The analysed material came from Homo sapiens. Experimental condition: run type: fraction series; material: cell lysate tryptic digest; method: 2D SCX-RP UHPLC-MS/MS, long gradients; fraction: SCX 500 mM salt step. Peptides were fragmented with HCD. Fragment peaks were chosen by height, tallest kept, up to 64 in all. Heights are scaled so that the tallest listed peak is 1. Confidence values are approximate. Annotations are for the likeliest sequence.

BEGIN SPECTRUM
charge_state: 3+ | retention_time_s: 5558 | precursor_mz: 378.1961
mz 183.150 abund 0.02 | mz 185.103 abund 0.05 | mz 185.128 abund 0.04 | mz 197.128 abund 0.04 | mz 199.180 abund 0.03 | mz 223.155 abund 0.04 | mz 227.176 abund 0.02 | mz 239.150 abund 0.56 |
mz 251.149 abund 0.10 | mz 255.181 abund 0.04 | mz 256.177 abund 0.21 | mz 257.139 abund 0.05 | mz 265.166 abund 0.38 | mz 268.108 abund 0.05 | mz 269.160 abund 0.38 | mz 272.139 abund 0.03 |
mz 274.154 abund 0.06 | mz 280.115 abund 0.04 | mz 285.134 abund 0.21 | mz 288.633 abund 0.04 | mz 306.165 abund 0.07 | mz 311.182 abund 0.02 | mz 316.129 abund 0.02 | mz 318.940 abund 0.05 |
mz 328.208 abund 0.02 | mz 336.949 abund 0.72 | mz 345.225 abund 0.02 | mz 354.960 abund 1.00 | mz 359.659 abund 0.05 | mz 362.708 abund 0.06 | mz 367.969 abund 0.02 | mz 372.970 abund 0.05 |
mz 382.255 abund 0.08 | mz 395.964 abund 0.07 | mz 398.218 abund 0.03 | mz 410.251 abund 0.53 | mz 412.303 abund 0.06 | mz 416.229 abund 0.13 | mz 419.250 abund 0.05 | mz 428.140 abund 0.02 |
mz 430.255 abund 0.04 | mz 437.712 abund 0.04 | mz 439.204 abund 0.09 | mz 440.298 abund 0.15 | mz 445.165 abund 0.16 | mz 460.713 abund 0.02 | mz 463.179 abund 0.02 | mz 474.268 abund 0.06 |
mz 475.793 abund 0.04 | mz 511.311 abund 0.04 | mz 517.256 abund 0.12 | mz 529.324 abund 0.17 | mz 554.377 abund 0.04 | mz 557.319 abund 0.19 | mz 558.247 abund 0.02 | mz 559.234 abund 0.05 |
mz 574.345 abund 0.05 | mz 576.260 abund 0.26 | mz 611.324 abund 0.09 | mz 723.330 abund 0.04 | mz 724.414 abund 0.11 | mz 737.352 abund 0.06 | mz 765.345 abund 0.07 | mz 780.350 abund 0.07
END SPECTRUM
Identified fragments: b2-NH3 239.15, b4 410.25, y2 269.16, y4 576.26, b2 256.18, b5 557.32, a5 529.32, int C[+57.0215]FH 445.17, y3 416.23, y8²⁺ 517.26, y2-H2O 251.15, y7²⁺ 439.20, a4 382.26, y6 780.35, y4²⁺ 288.63, y5 723.33, y3-H2O 398.22, y4-H2O 558.25, int RPG 311.18
ID: VRPGFC[+57.0215]FHL
ID confidence: 99%
PTMs: carbamidomethylation on C6 | Theoretical neutral mass: 1131.5648 Da | Share of listed intensity explained: 43% | Bonds covered: 7 of 8 | From protein: ATP-dependent RNA helicase A (DHX9, Q08211) | Species: Homo sapiens | Order taken from the database: H8-L9